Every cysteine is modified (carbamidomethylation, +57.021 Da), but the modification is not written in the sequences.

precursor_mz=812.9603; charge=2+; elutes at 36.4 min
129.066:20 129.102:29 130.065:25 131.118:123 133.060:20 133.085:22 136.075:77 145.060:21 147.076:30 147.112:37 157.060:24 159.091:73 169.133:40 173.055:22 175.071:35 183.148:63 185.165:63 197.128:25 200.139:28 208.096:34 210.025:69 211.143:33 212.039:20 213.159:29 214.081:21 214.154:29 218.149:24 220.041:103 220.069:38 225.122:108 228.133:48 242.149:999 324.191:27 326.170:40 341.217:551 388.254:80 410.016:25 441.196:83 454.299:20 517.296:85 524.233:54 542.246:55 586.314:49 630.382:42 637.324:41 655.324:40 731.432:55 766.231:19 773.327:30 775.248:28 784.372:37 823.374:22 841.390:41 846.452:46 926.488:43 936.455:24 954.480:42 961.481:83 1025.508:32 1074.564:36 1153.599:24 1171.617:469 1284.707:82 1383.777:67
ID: IQVLPIDDTIEGLAK
Posterior probability: 0.99
Other possibilities: n/a
Modified residues: none
Monoisotopic mass: 1623.9083 Da
Error: -1.4 ppm
Matched intensity: 73%
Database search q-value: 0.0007
Protein match: Cell division cycle protein 48 homologue, putative (PF3D7_0619400, C6KT34)
Position in protein: 117-131
Residues whose order the peaks leave open: I1-Q2, G12-L13
Peak assignments: [(129.102, "y1-H2O+"), (147.112, "y1+"), (183.148, "int(LP-CO)"), (185.165, "int(VL-CO)"), (200.139, "y2-H2O+"), (211.143, "int(LP)"), (213.159, "int(VL)"), (214.154, "a2+"), (218.149, "y2+"), (225.122, "b2-NH3+"), (228.133, "int(QV)"), (242.149, "b2+"), (324.191, "b3-NH3+"), (326.170, "int(PID)"), (341.217, "b3+"), (388.254, "y4+"), (441.196, "int(PIDD)"), (454.299, "b4+"), (517.296, "y5+"), (542.246, "int(PIDDT)"), (586.314, "y11++"), (630.382, "y6+"), (655.324, "int(PIDDTI)"), (731.432, "y7+"), (846.452, "y8+"), (961.481, "y9+"), (1074.564, "y10+"), (1153.599, "y11-H2O+"), (1171.617, "y11+"), (1284.707, "y12+"), (1383.777, "y13+")]

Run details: In terms of species, the sample is from Plasmodium falciparum 3D7. The sample: treatment: Myc-Trap immunoprecipitation; extract: anti-Myc immunoprecipitate eluate. The proteins underwent trypsin digestion. MS/MS on Q Exactive HF, fragmentation by HCD.